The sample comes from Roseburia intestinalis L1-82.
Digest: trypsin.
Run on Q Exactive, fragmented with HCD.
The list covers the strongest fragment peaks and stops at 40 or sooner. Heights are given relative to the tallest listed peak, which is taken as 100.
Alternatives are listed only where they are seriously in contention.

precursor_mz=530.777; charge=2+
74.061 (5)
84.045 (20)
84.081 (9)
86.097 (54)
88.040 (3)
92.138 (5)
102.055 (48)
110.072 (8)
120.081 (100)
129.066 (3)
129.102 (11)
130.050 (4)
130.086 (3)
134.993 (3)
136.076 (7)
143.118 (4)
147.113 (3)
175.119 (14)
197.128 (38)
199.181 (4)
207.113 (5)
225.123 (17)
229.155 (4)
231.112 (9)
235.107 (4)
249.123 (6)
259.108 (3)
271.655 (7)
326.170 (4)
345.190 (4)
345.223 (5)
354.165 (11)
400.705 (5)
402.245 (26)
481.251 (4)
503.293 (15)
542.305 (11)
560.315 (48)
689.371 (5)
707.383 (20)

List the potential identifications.
(-17.03)-QLEFGTGGLR
Probability: 0.99
Close rivals: none in contention

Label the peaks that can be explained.
74.061 T immonium
84.045 a1
86.097 L/I immonium
102.055 E immonium
120.081 F immonium
175.119 y1
197.128 a2
207.113 b2-H2O
225.123 b2
271.655 y6-H2O 2+
326.170 a3
345.190 y7-H2O 2+
345.223 y3
354.165 b3
402.245 y4
503.293 y5
542.305 y6-H2O
560.315 y6
689.371 y7-H2O
707.383 y7